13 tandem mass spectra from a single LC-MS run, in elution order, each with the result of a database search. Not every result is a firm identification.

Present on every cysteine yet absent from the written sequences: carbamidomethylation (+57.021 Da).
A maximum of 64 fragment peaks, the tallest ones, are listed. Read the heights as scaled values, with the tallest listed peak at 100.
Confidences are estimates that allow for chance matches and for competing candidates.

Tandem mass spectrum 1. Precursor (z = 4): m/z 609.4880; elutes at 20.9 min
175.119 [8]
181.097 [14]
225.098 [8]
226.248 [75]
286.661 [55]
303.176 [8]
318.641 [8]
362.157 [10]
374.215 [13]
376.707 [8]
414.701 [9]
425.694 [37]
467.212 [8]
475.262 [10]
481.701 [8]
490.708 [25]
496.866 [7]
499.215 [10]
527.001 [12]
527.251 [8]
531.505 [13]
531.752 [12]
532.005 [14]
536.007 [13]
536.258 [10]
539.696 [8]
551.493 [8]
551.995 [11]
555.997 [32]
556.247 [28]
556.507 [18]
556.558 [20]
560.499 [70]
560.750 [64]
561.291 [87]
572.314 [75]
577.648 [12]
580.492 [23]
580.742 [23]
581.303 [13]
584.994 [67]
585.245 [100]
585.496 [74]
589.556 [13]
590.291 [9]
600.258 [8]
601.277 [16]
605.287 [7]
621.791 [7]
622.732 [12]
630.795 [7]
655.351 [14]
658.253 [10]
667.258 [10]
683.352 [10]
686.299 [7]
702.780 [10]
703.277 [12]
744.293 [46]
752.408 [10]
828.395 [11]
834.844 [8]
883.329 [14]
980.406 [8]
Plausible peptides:
1. HSHHHS[+79.9663]SSTPSAAT[+79.9663]PT[+79.9663]PTAGAR [0.20]
2. HSHHHSS[+79.9663]STPSAAT[+79.9663]PT[+79.9663]PTAGAR [0.15]
3. HSHHHS[+79.9663]SSTPS[+79.9663]AATPT[+79.9663]PTAGAR [0.15]
4. HSHHHSSST[+79.9663]PSAAT[+79.9663]PT[+79.9663]PTAGAR [0.10]
Positional isomers that this scan does not fully resolve.
Peak assignments for the leading candidate: y1+ 175.119, b2+ 225.098, y6++ 286.661, y3+ 303.176, b5++ 318.641, b3+ 362.157, y4+ 374.215, y8-H3PO4++ 376.707, y8++ 425.694, y9-H3PO4++ 467.212, y5+ 475.262, b9-H3PO4++ 490.708, b4+ 499.215, b9++ 539.696, y6+ 572.314, precursor-H3PO4++++ 584.994, precursor-H3PO4++++ isotope 585.245, precursor-H3PO4++++ 2nd isotope 585.496, b11-H2O++ 622.732, y7-H3PO4+ 655.351, b12-H2O++ 658.253, b12++ 667.258, b13++ 702.780, b13++ isotope 703.277, b14-H3PO4++ 744.293, y8-H3PO4+ 752.408, b16-H3PO4++ 883.329, b9-H3PO4+ 980.406

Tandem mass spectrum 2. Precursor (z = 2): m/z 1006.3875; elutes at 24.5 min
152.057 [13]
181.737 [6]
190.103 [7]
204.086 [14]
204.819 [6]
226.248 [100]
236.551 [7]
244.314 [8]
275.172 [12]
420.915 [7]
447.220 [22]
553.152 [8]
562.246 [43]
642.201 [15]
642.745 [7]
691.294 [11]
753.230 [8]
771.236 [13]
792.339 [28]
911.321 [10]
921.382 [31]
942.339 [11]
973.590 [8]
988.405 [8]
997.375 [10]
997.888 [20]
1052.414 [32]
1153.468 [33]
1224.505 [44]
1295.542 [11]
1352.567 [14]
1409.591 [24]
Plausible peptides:
1. EEDDNGGAATMETEN[+0.9840]GDQK [0.99]
Molecular formula: C76H118N22O40S
Order not fixed by the main ion series: E1-N5, G16-D17, Q18-K19
Peak assignments: y2+ 275.172, y4+ 447.220, y5+ 562.246, b6-H2O+ 642.201, y6+ 691.294, b8-NH3+ 771.236, y7+ 792.339, y8+ 921.382, b10-H2O+ 942.339, precursor-H2O++ 997.375, y9+ 1052.414, y10+ 1153.468, y11+ 1224.505, y12+ 1295.542, y13+ 1352.567, y14+ 1409.591

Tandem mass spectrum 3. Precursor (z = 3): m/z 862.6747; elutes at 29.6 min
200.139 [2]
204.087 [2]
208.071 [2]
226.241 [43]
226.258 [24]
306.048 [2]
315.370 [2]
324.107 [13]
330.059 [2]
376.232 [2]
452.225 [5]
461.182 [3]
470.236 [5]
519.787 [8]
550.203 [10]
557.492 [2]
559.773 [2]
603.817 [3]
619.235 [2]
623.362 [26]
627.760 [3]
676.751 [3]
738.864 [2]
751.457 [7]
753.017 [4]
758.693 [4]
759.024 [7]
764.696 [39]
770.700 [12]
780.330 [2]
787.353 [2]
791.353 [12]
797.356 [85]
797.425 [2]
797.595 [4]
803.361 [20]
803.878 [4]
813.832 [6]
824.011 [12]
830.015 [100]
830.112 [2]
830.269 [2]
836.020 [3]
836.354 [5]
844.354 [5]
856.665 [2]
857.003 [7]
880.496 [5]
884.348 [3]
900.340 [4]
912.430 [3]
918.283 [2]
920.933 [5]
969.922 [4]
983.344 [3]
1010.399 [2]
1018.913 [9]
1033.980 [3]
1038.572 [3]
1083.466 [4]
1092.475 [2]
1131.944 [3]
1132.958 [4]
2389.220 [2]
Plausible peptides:
1. RS[+79.9663]PEPHDS[+79.9663]S[+79.9663]EADSAEKPTHIR [0.55]
2. RS[+79.9663]PEPHDSS[+79.9663]EADS[+79.9663]AEKPTHIR [0.15]
3. RS[+79.9663]PEPHDS[+79.9663]SEADS[+79.9663]AEKPTHIR [0.15]
Positional isomers that this scan does not fully resolve.
Peak assignments for the leading candidate: b2+ 324.107, y6++ 376.232, b4-H3PO4+ 452.225, y9++ 519.787, b4+ 550.203, y11-H2O++ 603.817, y5+ 623.362, y6+ 751.457, precursor-H3PO4+++ 830.015, precursor-H2O+++ 856.665, precursor-NH3+++ 857.003, y7+ 880.496, b15++ 918.283, y17-H3PO4++ 969.922, y17-NH3++ 1010.399, y17++ 1018.913, y9+ 1038.572, y19++ 1131.944

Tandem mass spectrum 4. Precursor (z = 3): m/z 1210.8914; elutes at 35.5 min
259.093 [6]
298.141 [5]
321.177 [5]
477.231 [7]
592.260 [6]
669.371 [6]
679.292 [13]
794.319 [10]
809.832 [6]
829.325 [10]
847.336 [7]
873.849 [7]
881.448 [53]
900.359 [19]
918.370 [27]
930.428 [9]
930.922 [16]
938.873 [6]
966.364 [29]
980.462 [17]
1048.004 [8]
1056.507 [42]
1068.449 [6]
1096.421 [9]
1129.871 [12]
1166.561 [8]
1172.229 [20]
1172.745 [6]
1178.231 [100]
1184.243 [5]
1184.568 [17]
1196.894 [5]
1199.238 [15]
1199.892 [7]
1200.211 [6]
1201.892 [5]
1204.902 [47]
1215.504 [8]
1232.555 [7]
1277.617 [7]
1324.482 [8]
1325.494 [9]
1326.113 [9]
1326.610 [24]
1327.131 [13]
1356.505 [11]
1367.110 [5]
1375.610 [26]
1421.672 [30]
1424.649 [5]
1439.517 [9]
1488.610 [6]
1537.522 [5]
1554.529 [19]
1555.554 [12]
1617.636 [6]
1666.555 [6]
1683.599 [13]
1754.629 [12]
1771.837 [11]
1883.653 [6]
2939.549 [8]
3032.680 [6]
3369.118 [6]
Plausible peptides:
1. NEGVIRPN[+0.9840]GGTAGNT[+79.9663]PSRPINSQHDQSTNQTSSK [0.60]
Peak assignments: y3+ 321.177, b6+ 669.371, b8+ 881.448, b18++ 930.428, b18++ isotope 930.922, y9+ 980.462, y19-NH3++ 1048.004, y19++ 1056.507, y32+++ 1129.871, precursor-H3PO4+++ 1178.231, precursor-H2O+++ 1204.902, y11+ 1232.555, b25++ 1326.113, y26-H3PO4++ 1326.610, y26-NH3++ 1367.110, y26++ 1375.610, b15-H3PO4+ 1421.672, b27-H2O++ 1424.649, y16+ 1771.837

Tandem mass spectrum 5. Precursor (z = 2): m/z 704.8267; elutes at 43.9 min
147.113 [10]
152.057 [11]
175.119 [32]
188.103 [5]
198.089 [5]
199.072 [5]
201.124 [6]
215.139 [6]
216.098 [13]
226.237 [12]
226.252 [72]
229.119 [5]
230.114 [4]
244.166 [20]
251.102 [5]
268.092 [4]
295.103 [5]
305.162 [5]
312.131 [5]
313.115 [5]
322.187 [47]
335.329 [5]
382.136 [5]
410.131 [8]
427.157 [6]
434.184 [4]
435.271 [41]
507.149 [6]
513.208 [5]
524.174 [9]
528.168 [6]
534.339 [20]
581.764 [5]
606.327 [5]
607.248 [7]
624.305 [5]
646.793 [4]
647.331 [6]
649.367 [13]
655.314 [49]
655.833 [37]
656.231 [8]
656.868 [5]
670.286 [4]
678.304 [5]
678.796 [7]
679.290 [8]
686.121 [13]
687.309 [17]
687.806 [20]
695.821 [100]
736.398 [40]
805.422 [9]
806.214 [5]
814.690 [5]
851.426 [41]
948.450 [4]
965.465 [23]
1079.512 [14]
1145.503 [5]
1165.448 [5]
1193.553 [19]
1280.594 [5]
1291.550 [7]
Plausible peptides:
1. QSNNNN[+0.9840]SDVIFR [0.99]
Molecular formula: C57H89N19O23
Order not fixed by the main ion series: none
Peak assignments: y1+ 175.119, a2+ 188.103, b2-H2O+ 198.089, b2-NH3+ 199.072, b2+ 216.098, y2-NH3+ 305.162, b3-H2O+ 312.131, b3-NH3+ 313.115, y2+ 322.187, b4-NH3+ 427.157, y3+ 435.271, y4+ 534.339, y5+ 649.367, b6-NH3+ 656.231, precursor-H2O++ 695.821, y6+ 736.398, y7+ 851.426, y8-NH3+ 948.450, y8+ 965.465, y9+ 1079.512, y10+ 1193.553, y11+ 1280.594

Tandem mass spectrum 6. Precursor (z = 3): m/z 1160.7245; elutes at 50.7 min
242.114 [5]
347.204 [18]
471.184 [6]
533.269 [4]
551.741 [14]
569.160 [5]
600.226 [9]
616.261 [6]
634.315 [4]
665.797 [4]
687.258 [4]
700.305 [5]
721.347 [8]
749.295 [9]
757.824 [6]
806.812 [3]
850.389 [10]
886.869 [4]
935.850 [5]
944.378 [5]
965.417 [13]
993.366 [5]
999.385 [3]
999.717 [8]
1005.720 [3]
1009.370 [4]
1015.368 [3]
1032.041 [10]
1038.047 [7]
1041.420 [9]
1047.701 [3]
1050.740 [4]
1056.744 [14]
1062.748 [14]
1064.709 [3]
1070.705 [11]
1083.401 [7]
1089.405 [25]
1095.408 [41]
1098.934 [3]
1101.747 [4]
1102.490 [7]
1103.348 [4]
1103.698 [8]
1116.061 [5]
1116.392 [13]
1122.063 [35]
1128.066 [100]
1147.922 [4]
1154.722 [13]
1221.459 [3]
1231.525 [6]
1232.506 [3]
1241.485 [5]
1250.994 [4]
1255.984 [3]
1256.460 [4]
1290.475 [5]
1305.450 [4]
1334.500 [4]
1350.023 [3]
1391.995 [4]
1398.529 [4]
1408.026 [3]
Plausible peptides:
1. TAS[+79.9663]NDESSS[+79.9663]FDGHDEEDS[+79.9663]VEHDESTADTAR [0.45]
2. TAS[+79.9663]NDESS[+79.9663]SFDGHDEEDS[+79.9663]VEHDESTADTAR [0.25]
3. T[+79.9663]ASNDESSS[+79.9663]FDGHDEEDS[+79.9663]VEHDESTADTAR [0.15]
4. T[+79.9663]ASNDESS[+79.9663]SFDGHDEEDS[+79.9663]VEHDESTADTAR [0.05]
Positional isomers that this scan does not fully resolve.
Peak assignments for the leading candidate: b3-H3PO4+ 242.114, y3+ 347.204, b5-H3PO4+ 471.184, y5+ 533.269, y10++ 551.741, b5+ 569.160, b6-H3PO4+ 600.226, y11++ 616.261, y6+ 634.315, y12++ 665.797, b7-H3PO4+ 687.258, y13-H3PO4++ 700.305, y7+ 721.347, y13++ 749.295, y14-H3PO4++ 757.824, y14++ 806.812, y8+ 850.389, y16-H3PO4++ 886.869, y16++ 935.850, y17-H3PO4++ 944.378, y9+ 965.417, y17++ 993.366, y19-H3PO4++ 1041.420, y27+++ 1047.701, y20-H3PO4++ 1098.934, precursor-H3PO4+++ 1128.066, y20++ 1147.922, precursor-H2O+++ 1154.722, y21++ 1221.459, y11+ 1231.525, y24++ 1391.995

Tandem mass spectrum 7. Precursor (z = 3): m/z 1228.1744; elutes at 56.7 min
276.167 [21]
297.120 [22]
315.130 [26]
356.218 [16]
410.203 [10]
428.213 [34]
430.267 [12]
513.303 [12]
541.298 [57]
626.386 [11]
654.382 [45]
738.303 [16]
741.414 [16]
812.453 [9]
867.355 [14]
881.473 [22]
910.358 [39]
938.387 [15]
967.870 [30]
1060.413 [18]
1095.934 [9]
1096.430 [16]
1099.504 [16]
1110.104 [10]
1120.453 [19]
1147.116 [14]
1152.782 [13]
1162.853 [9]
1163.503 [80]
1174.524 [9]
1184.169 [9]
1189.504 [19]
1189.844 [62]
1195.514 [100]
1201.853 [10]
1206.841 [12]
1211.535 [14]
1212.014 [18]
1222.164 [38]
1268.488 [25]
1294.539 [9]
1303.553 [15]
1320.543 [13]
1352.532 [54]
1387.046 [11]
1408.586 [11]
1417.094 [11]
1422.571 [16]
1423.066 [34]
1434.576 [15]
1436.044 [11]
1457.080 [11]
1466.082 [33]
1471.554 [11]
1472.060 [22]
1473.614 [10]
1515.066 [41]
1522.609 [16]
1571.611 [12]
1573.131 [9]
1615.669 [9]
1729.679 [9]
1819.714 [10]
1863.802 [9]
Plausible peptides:
1. LIEGQISAS[+79.9663]PASEEAGQN[+0.9840]GHHASS[+79.9663]PQAEEM[+15.9949]GETR [0.90]
Molecular formula: C142H226N44O65P2S
Order not fixed by the main ion series: G4-Q5, P10-A11, S12-E14, G16-Q17, G19-S24, P25-Q26, E29-E32, T33-R34
Peak assignments: y2+ 276.167, int EGQ-H2O 297.120, int EGQ 315.130, b3+ 356.218, int IEGQ 428.213, a5+ 513.303, b5+ 541.298, a6+ 626.386, b6+ 654.382, y6+ 738.303, b7+ 741.414, b8+ 812.453, y7+ 867.355, b9-H3PO4+ 881.473, y16++ 910.358, y8+ 938.387, y17++ 967.870, y19++ 1060.413, y20++ 1095.934, y20++ isotope 1096.430, y10-CH4SO+ 1099.504, y32+++ 1152.782, y10+ 1163.503, precursor-H3PO4+++ 1195.514, precursor-CH4SO+++ 1206.841, precursor-H2O+++ 1222.164, y23++ 1268.488, y25-H3PO4++ 1303.553, y25++ 1352.532, y26-H3PO4++ 1387.046, b27++ 1408.586, y27-H3PO4++ 1422.571, y27-H3PO4++ isotope 1423.066, y26++ 1436.044, y28-H3PO4++ 1466.082, y27++ 1471.554, y27++ isotope 1472.060, y28++ 1515.066, y29-H3PO4++ 1522.609, y29++ 1571.611, y16+ 1819.714, b18+ 1863.802

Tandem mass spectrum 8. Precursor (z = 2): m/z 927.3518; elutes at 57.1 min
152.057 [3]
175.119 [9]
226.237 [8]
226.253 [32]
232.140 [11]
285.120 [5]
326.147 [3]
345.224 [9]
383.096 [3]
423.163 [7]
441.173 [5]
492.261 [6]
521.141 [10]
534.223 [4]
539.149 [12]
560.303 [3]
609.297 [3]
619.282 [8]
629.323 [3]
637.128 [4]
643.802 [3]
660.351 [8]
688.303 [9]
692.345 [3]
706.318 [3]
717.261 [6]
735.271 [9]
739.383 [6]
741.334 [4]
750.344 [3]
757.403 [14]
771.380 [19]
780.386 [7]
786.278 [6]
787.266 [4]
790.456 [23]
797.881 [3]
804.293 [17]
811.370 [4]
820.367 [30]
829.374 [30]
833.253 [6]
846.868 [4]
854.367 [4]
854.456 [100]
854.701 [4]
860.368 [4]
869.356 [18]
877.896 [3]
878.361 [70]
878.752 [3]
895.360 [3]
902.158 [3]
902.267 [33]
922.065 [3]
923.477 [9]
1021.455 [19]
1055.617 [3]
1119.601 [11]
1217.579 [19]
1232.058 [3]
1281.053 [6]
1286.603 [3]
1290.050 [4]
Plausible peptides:
1. TGGS[+79.9663]SS[+79.9663]PVS[+79.9663]PPPAM[+15.9949]IGR [0.65]
2. T[+79.9663]GGSSS[+79.9663]PVS[+79.9663]PPPAM[+15.9949]IGR [0.30]
Positional isomers that this scan does not fully resolve.
Peak assignments for the leading candidate: y1+ 175.119, y2+ 232.140, b4-H3PO4+ 285.120, y3+ 345.224, b4+ 383.096, y4+ 492.261, b6-H3PO4+ 539.149, y11-H3PO4++ 560.303, y11++ 609.297, b6+ 637.128, y12-H3PO4++ 643.802, y6+ 660.351, b8-H3PO4+ 735.271, y7+ 757.403, y8-CH4SO+ 790.456, b8+ 833.253, y8+ 854.456, precursor-H3PO4++ 878.361, b9-H3PO4+ 902.267, y9-H3PO4+ 923.477, y9+ 1021.455, y11-H3PO4+ 1119.601, y11+ 1217.579, y12-H3PO4+ 1286.603

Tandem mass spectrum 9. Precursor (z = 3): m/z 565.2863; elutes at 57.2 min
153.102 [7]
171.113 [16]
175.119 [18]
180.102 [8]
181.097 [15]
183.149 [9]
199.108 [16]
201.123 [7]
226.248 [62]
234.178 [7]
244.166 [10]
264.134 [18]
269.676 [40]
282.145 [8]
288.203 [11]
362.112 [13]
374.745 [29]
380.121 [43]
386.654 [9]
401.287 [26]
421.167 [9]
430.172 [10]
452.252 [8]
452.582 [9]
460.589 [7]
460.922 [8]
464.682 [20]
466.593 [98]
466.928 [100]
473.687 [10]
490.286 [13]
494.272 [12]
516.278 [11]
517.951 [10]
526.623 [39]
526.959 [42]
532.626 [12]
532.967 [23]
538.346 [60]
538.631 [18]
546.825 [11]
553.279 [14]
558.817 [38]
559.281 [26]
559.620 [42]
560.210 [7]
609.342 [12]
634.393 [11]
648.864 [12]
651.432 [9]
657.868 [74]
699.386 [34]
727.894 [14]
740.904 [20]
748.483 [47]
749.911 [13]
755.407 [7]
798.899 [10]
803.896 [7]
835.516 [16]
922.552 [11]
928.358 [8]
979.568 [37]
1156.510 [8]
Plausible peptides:
1. PTT[+79.9663]PTHGSSPIHLLR [0.99]
Molecular formula: C71H117N22O24P
Order not fixed by the main ion series: none
Peak assignments: a2+ 171.113, y1+ 175.119, b2-H2O+ 181.097, b2+ 199.108, y4++ 269.676, b3-H3PO4+ 282.145, y2+ 288.203, b3-H2O+ 362.112, y6++ 374.745, b3+ 380.121, b7++ 386.654, y3+ 401.287, b8-H2O++ 421.167, b8++ 430.172, b9-H2O++ 464.682, b9++ 473.687, y9++ 490.286, precursor-H3PO4+++ 532.626, y4+ 538.346, y10++ 558.817, precursor-H2O+++ 559.281, precursor-H2O+++ isotope 559.620, b5-H2O+ 560.210, y11++ 609.342, y12-H2O++ 648.864, y5+ 651.432, y12++ 657.868, y13-H3PO4++ 699.386, y6+ 748.483, y14-H3PO4++ 749.911, y14++ 798.899, y7+ 835.516, y8+ 922.552, b9-H2O+ 928.358, y9+ 979.568, b11+ 1156.510

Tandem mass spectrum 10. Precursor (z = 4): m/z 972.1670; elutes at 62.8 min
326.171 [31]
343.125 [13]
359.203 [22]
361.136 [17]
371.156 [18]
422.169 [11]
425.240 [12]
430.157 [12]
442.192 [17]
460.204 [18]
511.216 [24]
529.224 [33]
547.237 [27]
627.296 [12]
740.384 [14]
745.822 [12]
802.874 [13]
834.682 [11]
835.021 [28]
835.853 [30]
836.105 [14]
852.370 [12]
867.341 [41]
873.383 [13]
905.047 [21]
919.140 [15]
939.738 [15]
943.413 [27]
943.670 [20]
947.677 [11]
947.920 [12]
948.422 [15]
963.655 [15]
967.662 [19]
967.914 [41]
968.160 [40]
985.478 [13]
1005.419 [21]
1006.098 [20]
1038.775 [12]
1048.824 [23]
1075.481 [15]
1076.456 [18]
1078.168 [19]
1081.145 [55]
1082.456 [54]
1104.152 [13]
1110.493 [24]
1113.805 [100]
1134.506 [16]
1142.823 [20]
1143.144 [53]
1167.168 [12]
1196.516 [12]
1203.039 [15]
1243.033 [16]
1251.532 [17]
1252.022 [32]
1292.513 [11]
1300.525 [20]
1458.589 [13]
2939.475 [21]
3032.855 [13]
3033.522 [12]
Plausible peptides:
1. VDSSASPEVVSDLPPS[+79.9663]SPKGS[+79.9663]PDRHDPSTSS[+79.9663]PSPSR [0.35]
2. VDSSASPEVVSDLPPS[+79.9663]SPKGS[+79.9663]PDRHDPSTSSPS[+79.9663]PSR [0.25]
3. VDSSASPEVVSDLPPS[+79.9663]SPKGS[+79.9663]PDRHDPSTS[+79.9663]SPSPSR [0.10]
4. VDSSASPEVVSDLPPSS[+79.9663]PKGS[+79.9663]PDRHDPS[+79.9663]TSSPSPSR [0.10]
Positional isomers that this scan does not fully resolve.
Peak assignments for the leading candidate: int PEV 326.171, y3+ 359.203, int DSSA 361.136, b4-H2O+ 371.156, int PEVV 425.240, b5-H2O+ 442.192, b5+ 460.204, b6-H2O+ 529.224, b6+ 547.237, int PEVVSD 627.296, y13++ 745.822, y15-H3PO4++ 802.874, y23+++ 867.341, y24+++ 905.047, precursor-H3PO4++++ 947.677, precursor-H3PO4++++ isotope 947.920, precursor-H2O++++ 967.662, precursor-NH3++++ 967.914, precursor-NH3++++ isotope 968.160, y27+++ 1005.419, y19++ 1076.456, y10+ 1082.456, y30+++ 1113.805, y31+++ 1142.823, y23-H3PO4++ 1251.532, y23++ 1300.525

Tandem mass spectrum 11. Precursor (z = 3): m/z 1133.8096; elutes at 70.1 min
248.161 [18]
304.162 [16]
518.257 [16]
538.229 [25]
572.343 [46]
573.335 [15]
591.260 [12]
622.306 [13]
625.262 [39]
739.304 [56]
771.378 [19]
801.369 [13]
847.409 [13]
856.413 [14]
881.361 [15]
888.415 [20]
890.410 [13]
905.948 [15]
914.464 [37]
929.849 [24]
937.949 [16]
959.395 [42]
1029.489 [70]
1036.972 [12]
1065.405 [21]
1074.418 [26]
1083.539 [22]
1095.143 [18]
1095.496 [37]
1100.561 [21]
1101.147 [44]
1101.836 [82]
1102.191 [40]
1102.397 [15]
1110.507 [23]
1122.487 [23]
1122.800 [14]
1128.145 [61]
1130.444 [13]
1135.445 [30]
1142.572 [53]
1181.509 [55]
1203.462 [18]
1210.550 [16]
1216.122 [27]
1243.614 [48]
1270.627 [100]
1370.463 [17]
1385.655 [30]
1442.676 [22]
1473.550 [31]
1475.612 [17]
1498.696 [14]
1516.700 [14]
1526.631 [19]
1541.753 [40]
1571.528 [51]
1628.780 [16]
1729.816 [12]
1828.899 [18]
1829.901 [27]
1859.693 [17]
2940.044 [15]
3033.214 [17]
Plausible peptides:
1. VVSRDDELDLQN[+0.9840]GVSTVSNS[+79.9663]EDGYNSSM[+15.9949]ER [0.90]
Molecular formula: C132H212N39O62PS
Order not fixed by the main ion series: V1-E7, S18-N19, G23-Y24, S27-M28, E29-R30
Peak assignments: y2+ 304.162, y4+ 538.229, y5+ 625.262, y6+ 739.304, b14++ 771.378, b7+ 801.369, b16-H2O++ 856.413, b17-H2O++ 905.948, b8+ 914.464, y16++ 929.849, y8+ 959.395, b9+ 1029.489, y19++ 1065.405, y9+ 1074.418, precursor-H3PO4+++ 1101.147, precursor-NH3+++ 1128.145, b10+ 1142.572, y10+ 1203.462, b11+ 1270.627, y11+ 1370.463, b12+ 1385.655, b13+ 1442.676, y13-H3PO4+ 1473.550, b14+ 1541.753, y13+ 1571.528, b15+ 1628.780, b16+ 1729.816, b17+ 1828.899, b17+ isotope 1829.901

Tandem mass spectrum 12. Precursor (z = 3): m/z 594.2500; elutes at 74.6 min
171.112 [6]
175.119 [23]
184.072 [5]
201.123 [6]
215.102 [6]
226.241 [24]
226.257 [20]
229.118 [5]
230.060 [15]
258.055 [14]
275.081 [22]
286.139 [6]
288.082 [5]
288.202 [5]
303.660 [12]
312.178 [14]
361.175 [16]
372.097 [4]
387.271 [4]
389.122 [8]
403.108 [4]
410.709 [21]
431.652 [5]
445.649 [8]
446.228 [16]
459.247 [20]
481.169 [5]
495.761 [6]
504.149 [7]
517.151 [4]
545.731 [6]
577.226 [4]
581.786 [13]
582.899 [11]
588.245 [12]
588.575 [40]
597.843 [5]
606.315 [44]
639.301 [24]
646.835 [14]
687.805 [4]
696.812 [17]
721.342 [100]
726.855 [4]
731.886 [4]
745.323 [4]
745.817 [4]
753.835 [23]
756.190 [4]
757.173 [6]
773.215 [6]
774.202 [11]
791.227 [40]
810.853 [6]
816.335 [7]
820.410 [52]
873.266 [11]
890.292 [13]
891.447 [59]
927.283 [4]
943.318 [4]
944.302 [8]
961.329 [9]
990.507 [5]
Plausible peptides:
1. CNNDN[+0.9840]GDVAVDFFHR [0.99]
Molecular formula: C74H105N23O27S
Order not fixed by the main ion series: G6-D7
Peak assignments: int VA 171.112, y1+ 175.119, int DV 215.102, b2-NH3+ 258.055, b2+ 275.081, int DVA 286.139, int DN[+0.9840]G 288.082, y4++ 303.660, y2+ 312.178, y5++ 361.175, b3-NH3+ 372.097, b3+ 389.122, int DN[+0.9840]GD 403.108, y6++ 410.709, y7++ 446.228, y3+ 459.247, y8++ 495.761, b4+ 504.149, y10++ 581.786, precursor-H2O+++ 588.245, precursor-NH3+++ 588.575, y4+ 606.315, y11++ 639.301, y12-H2O++ 687.805, y12++ 696.812, y5+ 721.342, y13-NH3++ 745.323, y13++ 753.835, b7-H2O+ 773.215, b7-NH3+ 774.202, b7+ 791.227, y14++ 810.853, y6+ 820.410, b8-NH3+ 873.266, b8+ 890.292, y7+ 891.447, b9-H2O+ 943.318, b9-NH3+ 944.302, b9+ 961.329, y8+ 990.507

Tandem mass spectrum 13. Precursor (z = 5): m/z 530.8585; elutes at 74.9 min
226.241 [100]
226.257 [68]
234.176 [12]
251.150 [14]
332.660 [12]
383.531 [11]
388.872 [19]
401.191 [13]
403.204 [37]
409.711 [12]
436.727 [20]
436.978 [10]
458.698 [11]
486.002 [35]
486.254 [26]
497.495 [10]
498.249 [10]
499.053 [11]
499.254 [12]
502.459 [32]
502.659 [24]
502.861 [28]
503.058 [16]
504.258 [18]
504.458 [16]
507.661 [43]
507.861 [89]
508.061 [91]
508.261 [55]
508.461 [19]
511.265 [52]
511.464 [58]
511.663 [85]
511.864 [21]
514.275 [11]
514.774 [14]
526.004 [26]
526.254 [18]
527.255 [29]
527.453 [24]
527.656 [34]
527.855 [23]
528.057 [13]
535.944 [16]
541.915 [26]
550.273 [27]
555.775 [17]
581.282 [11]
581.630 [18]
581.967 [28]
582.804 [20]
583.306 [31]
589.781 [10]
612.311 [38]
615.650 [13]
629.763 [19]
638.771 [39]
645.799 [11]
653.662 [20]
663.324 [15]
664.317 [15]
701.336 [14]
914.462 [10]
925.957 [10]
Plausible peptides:
1. S[+79.9663]SRPTTPTHGSSPIHLLHNFNNR [0.35]
2. SS[+79.9663]RPTTPTHGSSPIHLLHNFNNR [0.25]
3. SSRPTT[+79.9663]PTHGSSPIHLLHNFNNR [0.15]
4. SSRPT[+79.9663]TPTHGSSPIHLLHNFNNR [0.10]
Positional isomers that this scan does not fully resolve.
Peak assignments for the leading candidate: y5++ 332.660, y9+++ 388.872, y6++ 401.191, y3+ 403.204, precursor-H3PO4^5 511.265, precursor-H3PO4^5 isotope 511.464, precursor-H3PO4^5 2nd isotope 511.663, precursor-H3PO4^5 3rd isotope 511.864, y8++ 514.275, precursor-H2O^5 527.255, precursor-NH3^5 527.453, precursor-NH3^5 isotope 527.656, precursor-NH3^5 2nd isotope 527.855, precursor-NH3^5 3rd isotope 528.057, y14+++ 535.944, b15+++ 541.915, y4+ 550.273, y15+++ 581.630, y15+++ isotope 581.967, y9++ 582.804, b12-H3PO4++ 589.781, b6-H3PO4+ 612.311, b12-H2O++ 629.763, b12++ 638.771, precursor++++ 663.324, y5+ 664.317, y7+ 914.462

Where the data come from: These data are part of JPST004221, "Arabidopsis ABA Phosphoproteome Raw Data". The origin of the sample is Arabidopsis thaliana. The study tracks how the Arabidopsis phosphoproteome responds to abscisic acid over time in shoots and roots. Two-week-old wild-type Col-0 seedlings were treated with 50 µM ABA for 0, 15, 30 and 90 min, with three independent biological replicates per condition. Sample conditions: strain: Col-0; genotype: wild type; material: root; treatment: abscisic acid (ABA); dose: 50 µM; time: 0 min; extract: phosphopeptide enrichment (HAMMOC). The protease used was trypsin. Fragment spectra were generated by HCD and measured on Q Exactive.